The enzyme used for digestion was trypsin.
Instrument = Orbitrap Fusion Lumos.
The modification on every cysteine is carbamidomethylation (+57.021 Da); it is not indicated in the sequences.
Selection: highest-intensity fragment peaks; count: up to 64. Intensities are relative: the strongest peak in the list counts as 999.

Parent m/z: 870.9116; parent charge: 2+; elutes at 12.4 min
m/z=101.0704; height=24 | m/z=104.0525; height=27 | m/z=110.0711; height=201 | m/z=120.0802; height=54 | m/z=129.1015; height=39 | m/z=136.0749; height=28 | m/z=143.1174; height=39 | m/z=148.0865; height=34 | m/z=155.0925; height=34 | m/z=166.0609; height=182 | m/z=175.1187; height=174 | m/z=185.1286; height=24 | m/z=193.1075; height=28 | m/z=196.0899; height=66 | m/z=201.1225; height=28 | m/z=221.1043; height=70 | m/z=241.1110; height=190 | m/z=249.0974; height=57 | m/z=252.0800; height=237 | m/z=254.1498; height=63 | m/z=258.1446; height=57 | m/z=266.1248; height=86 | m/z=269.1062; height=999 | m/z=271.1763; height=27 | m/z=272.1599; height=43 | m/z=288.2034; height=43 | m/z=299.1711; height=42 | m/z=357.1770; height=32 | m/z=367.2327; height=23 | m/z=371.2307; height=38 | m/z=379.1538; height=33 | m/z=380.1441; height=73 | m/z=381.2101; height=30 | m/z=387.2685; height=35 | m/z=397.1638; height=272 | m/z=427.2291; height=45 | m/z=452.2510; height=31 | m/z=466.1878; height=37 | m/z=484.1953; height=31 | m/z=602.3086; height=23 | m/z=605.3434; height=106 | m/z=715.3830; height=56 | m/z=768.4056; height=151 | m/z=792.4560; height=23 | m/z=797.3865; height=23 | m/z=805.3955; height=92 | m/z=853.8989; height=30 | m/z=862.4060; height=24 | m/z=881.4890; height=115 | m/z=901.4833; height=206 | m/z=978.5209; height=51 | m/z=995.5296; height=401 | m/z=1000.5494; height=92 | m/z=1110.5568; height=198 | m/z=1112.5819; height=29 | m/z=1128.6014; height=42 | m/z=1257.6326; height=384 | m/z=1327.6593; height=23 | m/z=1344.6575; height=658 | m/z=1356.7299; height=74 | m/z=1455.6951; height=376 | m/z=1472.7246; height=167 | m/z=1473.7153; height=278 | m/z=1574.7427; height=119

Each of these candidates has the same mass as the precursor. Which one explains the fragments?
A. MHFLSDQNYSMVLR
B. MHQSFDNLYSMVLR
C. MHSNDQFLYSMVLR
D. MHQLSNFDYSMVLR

Option B, MHQSFDNLYSMVLR. b and y ion matches: 8 for A, 15 for B, 9 for C and 10 for D.

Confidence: confident
Assigned peaks: {"imm. Q": 101.07, "imm. M": 104.05, "imm. H": 110.07, "imm. F": 120.08, "imm. Y": 136.07, "y_1+": 175.12, "a_2+": 241.11, "internal HQ": 266.12, "b_2+": 269.11, "y_2-NH3+": 271.18, "y_2+": 288.20, "b_3-H2O+": 379.15, "y_3+": 387.27, "b_3+": 397.16, "b_4-H2O+": 466.19, "b_4+": 484.20, "y_5+": 605.34, "y_6+": 768.41, "y_13++": 805.40, "precursor-NH3++": 862.41, "y_7+": 881.49, "y_8+": 995.53, "y_9+": 1110.56, "y_10+": 1257.63, "y_11+": 1344.66, "y_12-NH3+": 1455.70, "y_12+": 1472.72, "y_12+ iso1": 1473.72}